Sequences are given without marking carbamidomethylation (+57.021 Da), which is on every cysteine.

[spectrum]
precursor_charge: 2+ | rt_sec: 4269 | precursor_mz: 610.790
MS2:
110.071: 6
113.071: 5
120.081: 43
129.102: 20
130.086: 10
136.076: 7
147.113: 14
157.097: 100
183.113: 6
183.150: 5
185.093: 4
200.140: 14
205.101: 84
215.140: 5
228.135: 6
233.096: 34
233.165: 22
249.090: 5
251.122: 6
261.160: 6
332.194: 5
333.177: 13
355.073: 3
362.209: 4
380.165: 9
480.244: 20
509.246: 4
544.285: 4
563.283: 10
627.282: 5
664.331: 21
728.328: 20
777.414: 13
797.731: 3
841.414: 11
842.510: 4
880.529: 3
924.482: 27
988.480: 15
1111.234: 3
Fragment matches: y1 147.113, y3 333.177, y4 480.244, y5 627.282, y6 728.328, y7 841.414, y8 988.480, b2 233.096, b3 380.165, y1-H2O 129.102, y1-NH3 130.086, y5-CH4SO 563.283, y6-CH4SO 664.331, y7-CH4SO 777.414, y8-CH4SO 924.482, a2 205.101, int(LT) 215.140, int(FL-CO) 233.165, int(TM(ox)) 249.090, int(FL) 261.160, int(FLT) 362.209, int(FLTM(ox)) 509.246, Imm-F 120.081
Top hit: TMFLTM(ox)FGEK, 99%
Mods: oxidation on M6; Molecular formula: C55H85N11O16S2; Calculated mass: 1219.5617 Da; Backbone bonds with an ion: 7 of 9; Precursor neutral mass: 1219.565 Da

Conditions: This sample is of Homo sapiens origin. Conditions of this sample: clinical group: histologically normal; time: adult; material: heart; extract: basic reversed-phase peptide fractionation; method: basic reversed-phase fractionation, LTQ Orbitrap Elite; fraction: 08. Frag. method: HCD.